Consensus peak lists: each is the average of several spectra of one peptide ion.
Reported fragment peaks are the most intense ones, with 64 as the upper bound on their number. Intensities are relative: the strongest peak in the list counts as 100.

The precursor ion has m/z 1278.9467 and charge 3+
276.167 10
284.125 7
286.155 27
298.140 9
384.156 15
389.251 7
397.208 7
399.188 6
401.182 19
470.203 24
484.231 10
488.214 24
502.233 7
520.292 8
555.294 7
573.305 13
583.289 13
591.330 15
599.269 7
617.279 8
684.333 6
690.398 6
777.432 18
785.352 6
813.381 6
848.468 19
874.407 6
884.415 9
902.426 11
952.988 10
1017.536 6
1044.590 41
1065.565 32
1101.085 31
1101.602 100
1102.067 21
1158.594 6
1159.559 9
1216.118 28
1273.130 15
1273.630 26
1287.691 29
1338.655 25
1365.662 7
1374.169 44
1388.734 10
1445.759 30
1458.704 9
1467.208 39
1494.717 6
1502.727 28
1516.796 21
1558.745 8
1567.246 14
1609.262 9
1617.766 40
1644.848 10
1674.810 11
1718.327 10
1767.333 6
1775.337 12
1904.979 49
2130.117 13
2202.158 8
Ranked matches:
- WVDSITEAWAMDNDAPKPYQAGTWGPVASVAMITR - 0.99
Modifications: none; Molecular formula: C172H256N44O52S2; Explained intensity: 81%; Protein: Glucose-6-phosphate 1-dehydrogenase (zwf, P0AC53); Order not fixed by the main ion series: W1-V2, D12-N13, P16-K17, P18-Y19, P26-V27, T34-R35
Fragment matches:
ion	m/z
y2 +TR	276.167
y3 +I	389.251
y4 +M	520.292
y5 +A	591.330
y6 +V	690.398
y7 +S	777.432
y8 +A	848.468
y10 +PV	1044.590
y11 +G	1101.602
y12 +W	1287.691
y13 +T	1388.734
y14 +G	1445.759
y15 +A	1516.796
y16 +Q	1644.848
y18 +PY	1904.979
y18++	952.988
y20 +PK	2130.117
y20++	1065.565
y21++ +A	1101.085
y22++ +D	1158.594
y24++ +DN	1273.130
y25++ +M	1338.655
y26++ +A	1374.169
y27++ +W	1467.208
y28++ +A	1502.727
y29++ +E	1567.246
y30++ +T	1617.766
y33++ +DSI	1775.337
b2 +WV	286.155
b3 +D	401.182
b4 +S	488.214
b8	902.426
y26-NH3++	1365.662
y27-NH3++	1458.704
y29-NH3++	1558.745
y30-NH3++	1609.262
b4-H2O	470.203
b5-H2O	583.289
b6-H2O	684.333
b7-H2O	813.381
b8-H2O	884.415
DAP internal	284.125
y24++ 13C	1273.630

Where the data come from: The biological source of the sample is Escherichia coli. Fragmentation method: HCD.